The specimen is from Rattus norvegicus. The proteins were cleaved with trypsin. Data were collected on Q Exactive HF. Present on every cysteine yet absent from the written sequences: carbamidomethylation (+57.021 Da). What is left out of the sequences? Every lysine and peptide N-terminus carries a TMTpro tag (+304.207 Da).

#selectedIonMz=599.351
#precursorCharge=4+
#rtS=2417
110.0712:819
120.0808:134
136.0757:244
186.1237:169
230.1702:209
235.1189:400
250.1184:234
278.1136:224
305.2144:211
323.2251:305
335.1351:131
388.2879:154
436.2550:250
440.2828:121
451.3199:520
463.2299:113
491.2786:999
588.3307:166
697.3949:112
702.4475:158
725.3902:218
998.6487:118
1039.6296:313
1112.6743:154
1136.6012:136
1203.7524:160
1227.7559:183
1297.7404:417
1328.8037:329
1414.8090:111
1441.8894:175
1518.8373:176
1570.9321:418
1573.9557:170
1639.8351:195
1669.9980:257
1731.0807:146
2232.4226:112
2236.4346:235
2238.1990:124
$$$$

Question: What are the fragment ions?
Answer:
  110.07 imm. H
  235.12 internal PH
  305.21 cleaved tag
  451.32 y1
  463.23 internal PHVE
  491.28 b2
  588.33 b3
  697.39 a4
  725.39 b4
  1227.76 y6
  1328.80 y7
  1441.89 y8
  1570.93 y9
  1670.00 y10

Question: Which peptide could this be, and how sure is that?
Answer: ADPHVEITGTEGKK
Reliability: 99%